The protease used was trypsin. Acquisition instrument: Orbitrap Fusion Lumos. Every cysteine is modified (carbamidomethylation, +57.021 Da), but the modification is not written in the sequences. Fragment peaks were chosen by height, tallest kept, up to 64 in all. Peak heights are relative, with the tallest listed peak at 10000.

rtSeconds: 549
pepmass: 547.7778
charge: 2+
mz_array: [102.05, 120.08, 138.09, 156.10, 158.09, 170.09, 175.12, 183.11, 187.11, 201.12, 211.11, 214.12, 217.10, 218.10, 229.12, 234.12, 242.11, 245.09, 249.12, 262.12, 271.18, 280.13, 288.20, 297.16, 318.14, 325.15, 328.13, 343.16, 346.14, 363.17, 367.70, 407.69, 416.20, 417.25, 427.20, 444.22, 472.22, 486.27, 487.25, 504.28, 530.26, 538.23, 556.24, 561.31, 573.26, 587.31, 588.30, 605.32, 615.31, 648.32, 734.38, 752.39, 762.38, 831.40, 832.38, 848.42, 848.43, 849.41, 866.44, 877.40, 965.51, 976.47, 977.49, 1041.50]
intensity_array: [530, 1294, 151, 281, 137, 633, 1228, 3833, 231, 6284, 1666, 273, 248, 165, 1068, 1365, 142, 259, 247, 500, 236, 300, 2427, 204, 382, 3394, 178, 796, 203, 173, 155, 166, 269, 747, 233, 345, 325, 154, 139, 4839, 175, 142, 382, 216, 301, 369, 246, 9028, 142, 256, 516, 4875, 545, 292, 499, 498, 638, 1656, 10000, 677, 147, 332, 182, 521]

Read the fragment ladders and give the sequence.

Precursor (2+) at m/z 547.7778: neutral mass 1093.541 Da.

The y ions, taken from the C-terminus, build up from water plus a proton (19.018):
y1 175.12: +156.10 = R
y2 288.20: +113.08 = L/I
y3 417.25: +129.05 = E
y4 504.28: +87.03 = S
y5 605.32: +101.04 = T
y6 752.39: +147.07 = F
y7 866.44: +114.05 = N
y8 965.51: +99.07 = V
Step from the final y ion to the whole peptide (MH+): 129.04 = E

b-ion series, N-terminus onward, starting at 1.007 (a proton):
b2 229.12: +228.11 = perhaps D + L/I, or E + V, or M + P (order unknown)
b3 343.16: +114.04 = N

Spectrum assigned to EVNFTSELR (calc. 1093.540 Da). Telling L from I takes more than these masses.

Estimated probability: 99%
Fragment matches: 175.12 y1, 288.20 y2, 417.25 y3, 504.28 y4, 605.32 y5, 752.39 y6, 866.44 y7, 965.51 y8, 229.12 b2, 343.16 b3, 158.09 y1-NH3, 271.18 y2-NH3, 486.27 y4-H2O, 487.25 y4-NH3, 587.31 y5-H2O, 588.30 y5-NH3, 734.38 y6-H2O, 367.70 y6-H2O²⁺, 848.43 y7-H2O, 849.41 y7-NH3, 211.11 b2-H2O, 325.15 b3-H2O, 472.22 b4-H2O, 573.26 b5-H2O, 102.05 a1, 201.12 a2, 214.12 VN internal, 234.12 NF-CO internal, 249.12 FT internal, 262.12 NF internal, 363.17 NFT internal, 120.08 F immonium